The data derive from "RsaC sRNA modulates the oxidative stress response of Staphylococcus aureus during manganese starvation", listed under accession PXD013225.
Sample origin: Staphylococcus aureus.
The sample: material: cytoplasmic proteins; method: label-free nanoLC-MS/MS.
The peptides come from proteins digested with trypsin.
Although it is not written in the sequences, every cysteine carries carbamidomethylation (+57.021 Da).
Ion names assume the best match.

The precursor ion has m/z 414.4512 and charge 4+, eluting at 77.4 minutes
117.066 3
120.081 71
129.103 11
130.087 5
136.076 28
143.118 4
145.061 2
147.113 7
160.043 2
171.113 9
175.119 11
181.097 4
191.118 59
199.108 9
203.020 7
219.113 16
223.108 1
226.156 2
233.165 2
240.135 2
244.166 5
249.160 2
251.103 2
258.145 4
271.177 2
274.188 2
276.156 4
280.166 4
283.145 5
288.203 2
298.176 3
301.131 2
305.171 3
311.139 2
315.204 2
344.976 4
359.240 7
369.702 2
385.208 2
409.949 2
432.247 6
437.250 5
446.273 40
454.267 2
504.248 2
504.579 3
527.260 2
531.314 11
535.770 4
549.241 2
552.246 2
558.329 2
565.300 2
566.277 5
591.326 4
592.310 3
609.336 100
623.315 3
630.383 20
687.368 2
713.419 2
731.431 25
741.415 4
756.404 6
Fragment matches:
  117.07 a2
  120.08 immonium F
  129.10 y1-H2O
  130.09 y1-NH3
  136.08 immonium Y
  145.06 b2
  147.11 y1
  226.16 y2-H2O
  244.17 y2
  298.18 y3-NH3
  315.20 y3
  409.95 precursor-H2O++++
  504.25 y12+++
  504.58 y12+++ 13C
  549.24 b9++
  558.33 y5
  687.37 y6
Rank 1: GSNDRYFQEDKAPK
Confidence in the match: 0.90
Next best: nothing close
Mods: none
Intensity explained: 27%
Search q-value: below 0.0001
Observed mass: 1653.776 Da
Residues the ladder does not order: G1-S2, N3-Q8, D10-K11